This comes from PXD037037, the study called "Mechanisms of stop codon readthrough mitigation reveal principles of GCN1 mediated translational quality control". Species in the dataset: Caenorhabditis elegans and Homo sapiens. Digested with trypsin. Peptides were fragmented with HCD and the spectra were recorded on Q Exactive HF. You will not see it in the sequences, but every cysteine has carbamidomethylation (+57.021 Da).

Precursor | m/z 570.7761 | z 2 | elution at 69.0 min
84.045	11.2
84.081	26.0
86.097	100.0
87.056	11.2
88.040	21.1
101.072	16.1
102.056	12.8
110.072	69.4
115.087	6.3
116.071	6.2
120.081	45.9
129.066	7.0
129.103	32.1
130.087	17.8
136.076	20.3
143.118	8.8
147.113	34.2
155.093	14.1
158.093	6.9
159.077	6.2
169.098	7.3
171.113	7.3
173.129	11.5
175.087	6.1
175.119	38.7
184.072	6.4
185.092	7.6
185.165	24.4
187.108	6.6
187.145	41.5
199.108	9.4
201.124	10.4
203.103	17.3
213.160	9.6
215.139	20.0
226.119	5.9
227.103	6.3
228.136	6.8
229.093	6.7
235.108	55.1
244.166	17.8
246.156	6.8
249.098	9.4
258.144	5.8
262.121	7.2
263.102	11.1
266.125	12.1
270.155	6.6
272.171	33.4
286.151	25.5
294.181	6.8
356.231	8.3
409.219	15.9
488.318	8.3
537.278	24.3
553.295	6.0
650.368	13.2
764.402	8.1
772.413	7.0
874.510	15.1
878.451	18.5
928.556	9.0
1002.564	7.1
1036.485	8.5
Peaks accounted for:
mz,ion
175.119,y1 +R
246.156,y2 +A
409.219,y3 +Y
537.278,y4 +Q
650.368,y5 +I
764.402,y6 +N
878.451,y7 +N
263.102,b2 +DF
158.093,y1-NH3
88.040,a1
235.108,a2
84.045,immonium Q-NH3
86.097,immonium L/I
87.056,immonium N
101.072,immonium Q
120.081,immonium F
136.076,immonium Y
Putative IDs:
#1 DFNNIQYAR, probability 0.99
Calculated mass: 1139.5360 Da
Mass error: +1.5 ppm
Explained intensity: 40%
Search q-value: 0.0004
Protein's organism: Caenorhabditis elegans
Measured neutral mass: 1139.538 Da